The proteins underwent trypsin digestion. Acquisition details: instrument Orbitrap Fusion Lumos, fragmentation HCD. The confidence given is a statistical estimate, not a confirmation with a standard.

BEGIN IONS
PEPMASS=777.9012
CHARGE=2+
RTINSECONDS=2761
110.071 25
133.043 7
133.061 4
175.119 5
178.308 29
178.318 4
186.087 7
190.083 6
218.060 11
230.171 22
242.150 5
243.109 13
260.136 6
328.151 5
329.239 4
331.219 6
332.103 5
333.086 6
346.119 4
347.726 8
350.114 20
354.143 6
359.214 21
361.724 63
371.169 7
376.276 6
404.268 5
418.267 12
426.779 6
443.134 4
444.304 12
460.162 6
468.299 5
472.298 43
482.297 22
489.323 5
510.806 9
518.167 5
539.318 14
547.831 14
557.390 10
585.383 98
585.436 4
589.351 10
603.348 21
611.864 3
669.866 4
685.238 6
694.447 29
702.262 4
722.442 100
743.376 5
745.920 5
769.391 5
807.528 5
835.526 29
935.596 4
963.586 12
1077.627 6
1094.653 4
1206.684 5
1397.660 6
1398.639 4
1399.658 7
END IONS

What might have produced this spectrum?
(tmt)-EILHIQGGQC(cam)GN
Est. probability: 99%

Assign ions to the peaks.
imm H 110.071, imm C(cam) 133.043, y1 133.061, int(QG) 186.087, y2 190.083, int(C(cam)G) 218.060, whole tag 230.171, int(IQ) 242.150, int(QGG) 243.109, a1 331.219, y3-H2O 332.103, y3-NH3 333.086, int(GQC(cam)) 346.119, y3 350.114, b1 359.214, int(QGGQ) 371.169, a2 444.304, y4-H2O 460.162, b2 472.298, b6^2+ 482.297, b7^2+ 510.806, y5-NH3 518.167, b8^2+ 539.318, a3 557.390, b3 585.383, b9^2+ 603.348, a4 694.447, b4 722.442, p-NH3^2+ 769.391, a5 807.528, b5 835.526, a6 935.596, b6 963.586, b8 1077.627

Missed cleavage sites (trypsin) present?
Missed cleavages: none.

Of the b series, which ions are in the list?
b1, b2, b3, b4, b5, b6, b7, b8 and b9.

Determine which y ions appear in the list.
y1, y2 and y3.